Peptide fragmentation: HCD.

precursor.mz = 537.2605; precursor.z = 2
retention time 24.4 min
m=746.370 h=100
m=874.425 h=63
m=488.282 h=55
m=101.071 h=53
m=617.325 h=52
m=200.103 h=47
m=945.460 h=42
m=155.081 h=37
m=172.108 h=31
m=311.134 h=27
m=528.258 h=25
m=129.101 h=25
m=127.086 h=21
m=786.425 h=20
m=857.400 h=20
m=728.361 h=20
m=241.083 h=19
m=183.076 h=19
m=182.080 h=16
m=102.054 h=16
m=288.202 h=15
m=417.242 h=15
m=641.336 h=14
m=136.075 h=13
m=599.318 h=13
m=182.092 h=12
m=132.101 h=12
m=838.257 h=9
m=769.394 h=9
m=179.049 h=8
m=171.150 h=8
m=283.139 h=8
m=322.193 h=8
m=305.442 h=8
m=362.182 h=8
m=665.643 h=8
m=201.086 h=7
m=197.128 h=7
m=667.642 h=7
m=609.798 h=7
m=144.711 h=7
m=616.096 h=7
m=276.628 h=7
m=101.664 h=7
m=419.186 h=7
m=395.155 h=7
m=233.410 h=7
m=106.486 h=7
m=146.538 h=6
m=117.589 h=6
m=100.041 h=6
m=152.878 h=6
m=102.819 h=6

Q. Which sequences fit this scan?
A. QAQEEAERL (almost certain)

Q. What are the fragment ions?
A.
| m/z | ion |
|---|---|
| 101.071 | a1 |
| 102.054 | immonium E |
| 132.101 | y1 |
| 172.108 | a2 |
| 182.092 | b2-H2O |
| 183.076 | b2-NH3 |
| 200.103 | b2 |
| 201.086 | int(EA) |
| 288.202 | y2 |
| 311.134 | b3-NH3 |
| 417.242 | y3 |
| 488.282 | y4 |
| 528.258 | precursor-H2O++ |
| 599.318 | y5-H2O |
| 617.325 | y5 |
| 728.361 | y6-H2O |
| 746.370 | y6 |
| 857.400 | y7-NH3 |
| 874.425 | y7 |
| 945.460 | y8 |

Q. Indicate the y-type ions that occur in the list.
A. y1, y2, y3, y4, y5, y6, y7 and y8.

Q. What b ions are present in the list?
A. b2.